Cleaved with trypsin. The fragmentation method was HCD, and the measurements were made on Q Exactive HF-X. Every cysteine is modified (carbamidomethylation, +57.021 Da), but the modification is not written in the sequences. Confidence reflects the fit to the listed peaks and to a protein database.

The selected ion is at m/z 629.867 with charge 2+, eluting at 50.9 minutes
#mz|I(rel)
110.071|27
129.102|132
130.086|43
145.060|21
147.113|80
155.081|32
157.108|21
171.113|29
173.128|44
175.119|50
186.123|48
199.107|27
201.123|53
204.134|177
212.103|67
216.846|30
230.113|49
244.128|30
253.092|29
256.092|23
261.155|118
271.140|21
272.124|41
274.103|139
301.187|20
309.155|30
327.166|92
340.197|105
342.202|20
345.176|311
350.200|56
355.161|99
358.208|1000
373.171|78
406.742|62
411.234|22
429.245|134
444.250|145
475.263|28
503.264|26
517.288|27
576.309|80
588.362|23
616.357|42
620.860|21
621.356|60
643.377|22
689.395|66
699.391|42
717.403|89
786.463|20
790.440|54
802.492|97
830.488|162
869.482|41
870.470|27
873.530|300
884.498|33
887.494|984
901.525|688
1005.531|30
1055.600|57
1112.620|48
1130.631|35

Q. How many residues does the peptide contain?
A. 12 residues in total.

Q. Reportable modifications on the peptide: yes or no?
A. No modifications to list.

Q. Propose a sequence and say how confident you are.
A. RFVNVTLAPGGK (0.99)

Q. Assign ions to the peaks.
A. 147.113 [y1], 204.134 [y2], 261.155 [y3], 358.208 [y4], 429.245 [y5], 643.377 [y7], 517.288 [b4], 616.357 [b5], 717.403 [b6], 830.488 [b7], 901.525 [b8], 1055.600 [b10], 1112.620 [b11], 129.102 [y1-H2O], 130.086 [y1-NH3], 186.123 [y2-H2O], 244.128 [y3-NH3], 340.197 [y4-H2O], 699.391 [b6-H2O], 350.200 [b6-H2O^2], 406.742 [b7-H2O^2], 884.498 [b8-NH3], 588.362 [a5], 802.492 [a7], 873.530 [a8], 620.860 [p-H2O^2], 621.356 [p-NH3^2], 155.081 [int PG], 173.128 [int VT-CO], 201.123 [int VT], 212.103 [int PGG]

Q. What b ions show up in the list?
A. b4, b5, b6, b7, b8, b10 and b11.

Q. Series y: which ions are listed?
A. y1, y2, y3, y4, y5 and y7.